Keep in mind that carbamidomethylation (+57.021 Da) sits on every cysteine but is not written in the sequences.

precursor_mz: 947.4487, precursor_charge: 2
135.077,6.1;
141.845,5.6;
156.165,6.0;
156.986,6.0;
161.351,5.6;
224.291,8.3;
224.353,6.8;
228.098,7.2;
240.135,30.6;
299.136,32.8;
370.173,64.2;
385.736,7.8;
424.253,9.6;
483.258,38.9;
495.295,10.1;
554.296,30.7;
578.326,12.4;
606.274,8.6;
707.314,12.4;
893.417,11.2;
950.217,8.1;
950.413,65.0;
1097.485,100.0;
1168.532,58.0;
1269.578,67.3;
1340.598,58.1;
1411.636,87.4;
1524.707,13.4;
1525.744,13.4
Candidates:
* [Carbamyl]-SPAALAATAFGWTGNMER | 0.85
* other | 0.15
Modified residues: carbamylation on the N-terminus
Formula: C82H124N24O26S
Calculated mass: 1892.8839 Da
Intensity explained: 88%
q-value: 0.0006
Observed mass: 1892.883 Da
Fragment matches: {"228.098": "b2", "240.135": "internal PAA", "299.136": "b3", "370.173": "b4", "424.253": "internal PAALA", "483.258": "b5", "495.295": "internal PAALAA", "554.296": "b6", "606.274": "y5", "707.314": "y6", "950.413": "y8", "1097.485": "y9", "1168.532": "y10", "1269.578": "y11", "1340.598": "y12", "1411.636": "y13", "1524.707": "y14"}

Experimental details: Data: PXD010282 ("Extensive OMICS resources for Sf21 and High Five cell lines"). Organisms in this study: Spodoptera frugiperda and Trichoplusia ni. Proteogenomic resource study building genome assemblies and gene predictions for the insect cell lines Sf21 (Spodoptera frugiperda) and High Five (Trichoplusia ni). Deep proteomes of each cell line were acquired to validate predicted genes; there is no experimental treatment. Sample details: strain: High Five; material: cells; extract: tryptic peptides, high pH reversed-phase prefractionated; method: MaxQuant Andromeda peak list, HCD FTMS. The digesting enzyme was trypsin. Multiply charged fragments may be listed at their singly charged m/z, since the data were charge-deconvoluted.